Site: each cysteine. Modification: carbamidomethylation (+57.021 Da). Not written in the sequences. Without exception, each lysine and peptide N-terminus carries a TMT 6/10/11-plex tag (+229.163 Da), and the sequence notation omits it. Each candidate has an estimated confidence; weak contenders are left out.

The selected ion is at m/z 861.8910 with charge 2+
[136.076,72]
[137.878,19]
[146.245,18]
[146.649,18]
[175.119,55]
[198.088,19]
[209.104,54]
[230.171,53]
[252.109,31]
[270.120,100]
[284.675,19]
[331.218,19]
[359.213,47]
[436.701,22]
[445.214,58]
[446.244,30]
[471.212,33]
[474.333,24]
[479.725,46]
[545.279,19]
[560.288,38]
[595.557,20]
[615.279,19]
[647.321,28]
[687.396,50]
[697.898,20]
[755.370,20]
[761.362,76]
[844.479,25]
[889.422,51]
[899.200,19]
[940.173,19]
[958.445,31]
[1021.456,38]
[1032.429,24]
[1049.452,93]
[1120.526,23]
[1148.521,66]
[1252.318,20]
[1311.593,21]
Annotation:
- 270.120: y2
- 359.213: b1
- 446.244: b2
- 560.288: b3
- 647.321: b4
- 761.362: b5
- 889.422: b6
- 1049.452: b7
- 1148.521: b8
- 1311.593: b9
- 252.109: y2-18
- 1032.429: b7-17
- 331.218: a1
- 1021.456: a7
- 1120.526: a8
- 209.104: int(AH)
- 136.076: imm(Y)
- 230.171: cleaved tag
Peptide matches:
- ESNSNQCVYAAHN | confident
Formula: C67[13C]4H108N21[15N]O26S | Calculated mass: 1721.7630 Da | Mass error: +2.6 ppm | Backbone bonds with an ion: 10 of 12 | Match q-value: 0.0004 | Precursor neutral mass: 1721.767 Da

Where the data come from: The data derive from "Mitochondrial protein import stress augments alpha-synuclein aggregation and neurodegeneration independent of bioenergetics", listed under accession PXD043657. The sample was prepared from Mus musculus. Recorded for this sample: material: spinal cord, Triton X-100 insoluble fraction; extract: 0.5% Triton X-100 insoluble fraction. Peptides were generated by digestion with trypsin. Data acquired on Orbitrap Fusion Lumos.